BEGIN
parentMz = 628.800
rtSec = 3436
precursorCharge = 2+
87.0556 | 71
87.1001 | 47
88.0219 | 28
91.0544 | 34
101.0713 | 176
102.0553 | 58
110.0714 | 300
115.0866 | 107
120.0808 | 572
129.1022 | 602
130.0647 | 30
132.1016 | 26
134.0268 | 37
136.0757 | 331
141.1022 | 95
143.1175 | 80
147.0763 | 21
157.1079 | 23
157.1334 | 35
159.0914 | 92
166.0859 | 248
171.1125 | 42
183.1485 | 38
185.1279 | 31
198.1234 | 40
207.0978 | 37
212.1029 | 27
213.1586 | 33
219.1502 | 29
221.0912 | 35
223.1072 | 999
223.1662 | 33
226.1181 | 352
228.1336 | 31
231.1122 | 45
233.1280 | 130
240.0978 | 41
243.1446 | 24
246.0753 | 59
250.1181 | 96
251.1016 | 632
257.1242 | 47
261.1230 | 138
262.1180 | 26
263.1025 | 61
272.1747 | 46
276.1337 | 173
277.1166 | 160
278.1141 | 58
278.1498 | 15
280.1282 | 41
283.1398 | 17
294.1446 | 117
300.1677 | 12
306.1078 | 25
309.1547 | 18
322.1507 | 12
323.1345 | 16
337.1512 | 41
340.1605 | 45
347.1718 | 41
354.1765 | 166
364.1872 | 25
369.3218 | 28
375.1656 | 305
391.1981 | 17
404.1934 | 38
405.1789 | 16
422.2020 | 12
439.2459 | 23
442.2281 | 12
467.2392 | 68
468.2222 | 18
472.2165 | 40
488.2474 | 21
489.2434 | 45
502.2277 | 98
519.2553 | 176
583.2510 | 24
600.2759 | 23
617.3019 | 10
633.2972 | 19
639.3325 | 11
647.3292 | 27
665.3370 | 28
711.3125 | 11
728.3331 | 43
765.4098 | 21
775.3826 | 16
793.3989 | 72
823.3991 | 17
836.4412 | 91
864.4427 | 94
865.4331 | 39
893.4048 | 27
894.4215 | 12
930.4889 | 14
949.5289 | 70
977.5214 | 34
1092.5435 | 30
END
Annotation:
immonium N	87.0556
immonium Q	101.0713
immonium F	120.0808
immonium Y	136.0757
y1	166.0859
a2	223.1072
b2	251.1016
y2-H2O	276.1337
y2-NH3	277.1166
y2	294.1446
internal NPQ	340.1605
internal PQQ	354.1765
b3	364.1872
internal PYN	375.1656
y3-H2O	404.1934
y3-NH3	405.1789
y3	422.2020
internal NPQQ	468.2222
internal PYNP	472.2165
internal IPYN	488.2474
y4-NH3	502.2277
y4	519.2553
internal PYNPQ	600.2759
y5	633.2972
internal PYNPQQ	728.3331
y7	893.4048
ID: SYIPYNPQQF
How sure: almost certain, 99%
Chemical formula: C60H81N13O17
Bonds covered: 7 of 9
Source protein: Ataxin-2-like protein (ATXN2L, Q8WWM7)
Protein's organism: Homo sapiens
Neutral mass: 1255.585 Da
Stretches of unproven order: S1-Y2, P4-Y5
Apparently also in the isolation window: RYFPTQALNF (2+), giving y2 280.1282, b3 467.2392, b5 665.3370, b6 793.3989, b8 977.5214

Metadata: Organism: Homo sapiens. These peptides were analyzed without prior protease digestion. The data come from Q Exactive.